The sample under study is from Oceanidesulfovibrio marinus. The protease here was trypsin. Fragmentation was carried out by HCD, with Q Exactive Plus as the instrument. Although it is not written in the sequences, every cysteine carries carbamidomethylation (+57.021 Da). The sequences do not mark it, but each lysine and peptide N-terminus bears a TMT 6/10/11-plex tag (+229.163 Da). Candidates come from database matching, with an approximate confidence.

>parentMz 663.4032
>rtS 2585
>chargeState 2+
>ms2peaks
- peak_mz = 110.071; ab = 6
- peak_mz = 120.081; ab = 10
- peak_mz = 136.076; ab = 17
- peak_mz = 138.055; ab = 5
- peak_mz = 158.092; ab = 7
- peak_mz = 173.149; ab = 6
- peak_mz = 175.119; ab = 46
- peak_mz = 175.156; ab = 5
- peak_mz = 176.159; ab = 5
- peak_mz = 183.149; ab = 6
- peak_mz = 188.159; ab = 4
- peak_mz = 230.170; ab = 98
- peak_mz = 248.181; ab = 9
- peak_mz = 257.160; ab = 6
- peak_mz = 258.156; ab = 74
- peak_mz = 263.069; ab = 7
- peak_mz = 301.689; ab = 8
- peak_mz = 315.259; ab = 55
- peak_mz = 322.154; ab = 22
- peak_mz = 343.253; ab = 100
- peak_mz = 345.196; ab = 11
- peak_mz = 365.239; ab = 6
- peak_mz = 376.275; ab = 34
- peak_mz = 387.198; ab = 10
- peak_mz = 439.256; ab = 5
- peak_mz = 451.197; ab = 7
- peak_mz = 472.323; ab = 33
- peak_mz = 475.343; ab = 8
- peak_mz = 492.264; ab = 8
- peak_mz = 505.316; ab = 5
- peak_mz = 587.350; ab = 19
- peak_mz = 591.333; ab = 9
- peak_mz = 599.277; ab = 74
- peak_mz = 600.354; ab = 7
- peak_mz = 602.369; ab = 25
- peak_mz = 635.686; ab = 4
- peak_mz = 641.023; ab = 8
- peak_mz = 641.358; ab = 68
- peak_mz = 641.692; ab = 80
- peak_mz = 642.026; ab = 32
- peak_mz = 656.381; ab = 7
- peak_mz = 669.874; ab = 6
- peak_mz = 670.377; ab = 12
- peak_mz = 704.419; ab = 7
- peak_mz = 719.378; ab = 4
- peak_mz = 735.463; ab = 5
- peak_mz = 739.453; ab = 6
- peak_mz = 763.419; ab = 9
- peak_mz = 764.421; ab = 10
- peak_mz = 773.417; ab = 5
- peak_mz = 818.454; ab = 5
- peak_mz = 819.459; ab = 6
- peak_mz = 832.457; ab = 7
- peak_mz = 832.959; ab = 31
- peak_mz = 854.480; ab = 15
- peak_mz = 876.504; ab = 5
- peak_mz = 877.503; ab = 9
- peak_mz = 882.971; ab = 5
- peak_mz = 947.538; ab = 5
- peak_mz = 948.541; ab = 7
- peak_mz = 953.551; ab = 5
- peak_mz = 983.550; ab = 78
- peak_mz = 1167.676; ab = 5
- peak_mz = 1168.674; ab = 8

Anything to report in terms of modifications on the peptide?
None.

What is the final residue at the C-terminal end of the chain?
Residue: arginine (R).

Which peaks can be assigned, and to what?
175.119 (y1) | 472.323 (y4) | 587.350 (y5) | 773.417 (y7) | 983.550 (y9) | 343.253 (b1) | 739.453 (b5) | 854.480 (b6) | 953.551 (b7) | 158.092 (y1-NH3) | 257.160 (y2-NH3) | 315.259 (a1) | 230.170 (intact tag)

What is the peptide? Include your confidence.
IPLADDVVVR [0.99]